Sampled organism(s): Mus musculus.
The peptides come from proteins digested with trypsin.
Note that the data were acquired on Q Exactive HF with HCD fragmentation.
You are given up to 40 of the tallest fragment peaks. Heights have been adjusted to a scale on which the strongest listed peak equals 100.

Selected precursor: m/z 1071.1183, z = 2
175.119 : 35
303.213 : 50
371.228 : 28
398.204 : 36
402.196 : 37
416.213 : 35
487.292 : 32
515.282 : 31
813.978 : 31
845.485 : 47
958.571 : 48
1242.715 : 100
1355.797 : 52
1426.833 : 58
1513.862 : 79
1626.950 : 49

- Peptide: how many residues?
  Residue count: 21.

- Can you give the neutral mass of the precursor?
  (m/z − 1.00728) × 2 = 2140.222 Da.

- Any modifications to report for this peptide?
  Nope.

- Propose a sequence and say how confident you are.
  AVSSGILSALGNLLAQTIEKR [0.99]

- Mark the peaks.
  1242.715 -> y11, 1513.862 -> y14, 1426.833 -> y13, 1355.797 -> y12, 303.213 -> y2, 1626.950 -> y15, 958.571 -> y8, 845.485 -> y7, 402.196 -> b5, 175.119 -> y1, 813.978 -> y15 2+, 515.282 -> b6, 371.228 -> internal-IEK

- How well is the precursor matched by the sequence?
  Calculated m/z 1071.1181 implies an error of +0.2 ppm.